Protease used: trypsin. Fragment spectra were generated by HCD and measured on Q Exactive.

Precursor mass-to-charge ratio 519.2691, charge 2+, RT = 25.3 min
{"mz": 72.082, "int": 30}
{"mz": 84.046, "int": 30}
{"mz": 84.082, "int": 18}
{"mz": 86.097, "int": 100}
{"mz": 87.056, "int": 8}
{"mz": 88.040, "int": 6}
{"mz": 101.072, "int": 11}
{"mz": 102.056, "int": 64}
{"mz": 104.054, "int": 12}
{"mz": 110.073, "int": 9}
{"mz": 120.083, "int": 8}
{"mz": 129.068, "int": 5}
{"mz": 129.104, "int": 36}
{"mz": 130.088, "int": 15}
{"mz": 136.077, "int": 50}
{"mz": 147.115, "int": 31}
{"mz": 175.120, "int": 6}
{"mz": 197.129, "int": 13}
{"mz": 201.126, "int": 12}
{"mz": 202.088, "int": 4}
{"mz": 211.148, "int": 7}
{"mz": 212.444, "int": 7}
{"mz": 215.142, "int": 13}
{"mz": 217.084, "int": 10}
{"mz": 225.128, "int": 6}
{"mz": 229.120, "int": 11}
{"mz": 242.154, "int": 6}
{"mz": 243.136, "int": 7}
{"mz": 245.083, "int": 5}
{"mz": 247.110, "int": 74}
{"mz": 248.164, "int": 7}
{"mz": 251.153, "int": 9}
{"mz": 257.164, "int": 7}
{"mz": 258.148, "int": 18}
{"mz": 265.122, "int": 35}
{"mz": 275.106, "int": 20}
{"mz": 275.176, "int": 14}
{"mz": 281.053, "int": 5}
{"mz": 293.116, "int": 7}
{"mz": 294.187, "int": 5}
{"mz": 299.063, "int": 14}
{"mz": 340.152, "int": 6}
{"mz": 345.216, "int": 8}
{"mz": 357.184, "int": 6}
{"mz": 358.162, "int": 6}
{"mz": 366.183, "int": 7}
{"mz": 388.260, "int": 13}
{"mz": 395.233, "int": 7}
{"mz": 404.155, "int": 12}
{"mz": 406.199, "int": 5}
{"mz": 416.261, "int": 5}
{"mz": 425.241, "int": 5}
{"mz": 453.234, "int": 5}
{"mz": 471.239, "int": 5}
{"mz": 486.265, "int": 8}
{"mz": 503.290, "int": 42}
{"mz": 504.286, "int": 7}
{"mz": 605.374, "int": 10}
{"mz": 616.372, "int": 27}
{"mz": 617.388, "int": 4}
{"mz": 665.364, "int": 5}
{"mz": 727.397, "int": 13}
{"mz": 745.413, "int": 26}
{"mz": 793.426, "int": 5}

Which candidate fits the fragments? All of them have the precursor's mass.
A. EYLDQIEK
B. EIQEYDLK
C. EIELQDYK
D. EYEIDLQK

Chosen: D (EYEIDLQK).

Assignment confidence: secure
Identified fragments:
| m/z | ion |
|---|---|
| 147.115 | y1 |
| 275.176 | y2 |
| 388.260 | y3 |
| 503.290 | y4 |
| 616.372 | y5 |
| 745.413 | y6 |
| 293.116 | b2 |
| 129.104 | y1-H2O |
| 130.088 | y1-NH3 |
| 257.164 | y2-H2O |
| 258.148 | y2-NH3 |
| 486.265 | y4-NH3 |
| 243.136 | y4-H2O^2 |
| 727.397 | y6-H2O |
| 275.106 | b2-H2O |
| 404.155 | b3-H2O |
| 102.056 | a1 |
| 265.122 | a2 |
| 201.126 | int(ID-CO) |
| 229.120 | int(ID) |
| 242.154 | int(LQ) |
| 357.184 | int(DLQ) |
| 406.199 | int(YEI) |
| 84.046 | Imm-E-H2O |
| 84.082 | Imm-K-NH3 |
| 86.097 | Imm-L/I |
| 88.040 | Imm-D |
| 101.072 | Imm-Q |
| 136.077 | Imm-Y |